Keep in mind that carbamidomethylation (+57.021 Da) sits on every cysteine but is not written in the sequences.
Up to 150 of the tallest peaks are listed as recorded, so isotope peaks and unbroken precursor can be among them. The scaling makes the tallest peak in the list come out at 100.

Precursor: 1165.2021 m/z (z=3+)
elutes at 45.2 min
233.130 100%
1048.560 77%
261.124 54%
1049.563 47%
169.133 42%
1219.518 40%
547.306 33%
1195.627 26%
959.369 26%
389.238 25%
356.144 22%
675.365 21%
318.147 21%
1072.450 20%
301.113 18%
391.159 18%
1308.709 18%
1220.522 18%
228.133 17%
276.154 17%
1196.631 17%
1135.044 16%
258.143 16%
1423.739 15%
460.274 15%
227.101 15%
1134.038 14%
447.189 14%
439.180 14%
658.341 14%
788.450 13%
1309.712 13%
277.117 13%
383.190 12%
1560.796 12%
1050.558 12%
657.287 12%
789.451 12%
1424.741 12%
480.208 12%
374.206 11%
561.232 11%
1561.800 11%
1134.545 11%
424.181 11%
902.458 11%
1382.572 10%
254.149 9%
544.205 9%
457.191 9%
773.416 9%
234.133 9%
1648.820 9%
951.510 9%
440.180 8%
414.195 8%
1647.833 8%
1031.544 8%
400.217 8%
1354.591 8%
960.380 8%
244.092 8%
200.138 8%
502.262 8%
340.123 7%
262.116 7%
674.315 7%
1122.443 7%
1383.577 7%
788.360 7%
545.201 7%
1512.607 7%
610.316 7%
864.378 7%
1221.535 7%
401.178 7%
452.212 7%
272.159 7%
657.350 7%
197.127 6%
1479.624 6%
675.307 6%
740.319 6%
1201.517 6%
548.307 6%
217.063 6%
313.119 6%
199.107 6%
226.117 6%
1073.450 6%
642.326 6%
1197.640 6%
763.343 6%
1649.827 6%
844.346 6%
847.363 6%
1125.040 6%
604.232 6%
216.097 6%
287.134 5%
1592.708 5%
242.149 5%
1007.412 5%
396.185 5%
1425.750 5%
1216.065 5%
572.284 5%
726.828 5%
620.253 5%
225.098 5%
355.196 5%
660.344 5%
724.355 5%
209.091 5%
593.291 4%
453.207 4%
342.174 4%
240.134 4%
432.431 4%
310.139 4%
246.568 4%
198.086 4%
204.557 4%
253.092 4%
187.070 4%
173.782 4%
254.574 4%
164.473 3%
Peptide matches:
1. M[Oxidation]IGENLNFEYPEETYSHDLFPYIQSALEK | very strong, 99%
PTMs: oxidation on M1; Monoisotopic mass: 3492.6072 Da; Mass error: -6.5 ppm; Explained intensity: 70%; Bond coverage: 20 of 28; Taxon: Flavobacterium johnsoniae; Observed mass: 3492.584 Da; Residues whose order the peaks leave open: M1-I2, F8-Y10, P11-Y15, E28-K29
Identified fragments:
ion	m/z
y2	276.154
y3	389.238
y4	460.274
y5	547.306
y6	675.365
y7	788.450
y8	951.510
y9	1048.560
y10	1195.627
y11	1308.709
y12	1423.739
y13	1560.796
y14	1647.833
y19^2	1134.038
b2	261.124
b3	318.147
b4	447.189
b5	561.232
b6	674.315
b7	788.360
y2-18	258.143
y6-18	657.350
y6-17	658.341
y9-17	1031.544
y19-18^2	1125.040
b2-64	197.127
b3-64	254.149
b4-64	383.190
b5-17	544.205
b6-64	610.316
b6-17	657.287
b7-64	724.355
a2	233.130
internal GE	187.070
internal QS-18	198.086
internal PE-28	199.107
internal NL-28	200.138
internal PE-18	209.091
internal QS	216.097
internal SH	225.098
internal PE	227.101
internal NL	228.133
internal IQ	242.149
internal EN	244.092
internal HD	253.092
internal NF	262.116
internal SAL	272.159
internal FE	277.117
internal QSA	287.134
internal GEN	301.113
internal SHD	340.123
internal NLN	342.174
internal PEE	356.144
internal PYI	374.206
internal NFE	391.159
internal IQSA	400.217
internal IGEN	414.195
internal FEY	440.180
internal SHDL	453.207
internal PEET	457.191
internal PYIQ	502.262
internal PEETY	620.253
a2 13C	234.133
y5 13C	548.307
y7 13C	789.451
y9 13C	1049.563
y9 13C2	1050.558
y19^2 13C	1134.545
y19^2 13C2	1135.044
y10 13C	1196.631
y10 13C2	1197.640
y11 13C	1309.712
y12 13C	1424.741
y12 13C2	1425.750
y13 13C	1561.800

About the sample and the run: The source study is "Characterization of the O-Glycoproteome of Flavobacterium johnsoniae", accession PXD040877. The sample under study is from Flavobacterium johnsoniae UW101. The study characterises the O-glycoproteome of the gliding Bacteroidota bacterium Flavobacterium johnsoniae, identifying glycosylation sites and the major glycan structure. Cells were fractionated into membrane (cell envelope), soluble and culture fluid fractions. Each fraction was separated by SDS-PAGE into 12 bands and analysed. Sample details: strain: UW101; material: soluble fraction; extract: SDS-PAGE gel bands, trypsin digest. The proteins underwent trypsin digestion. Measured on Orbitrap Fusion Lumos.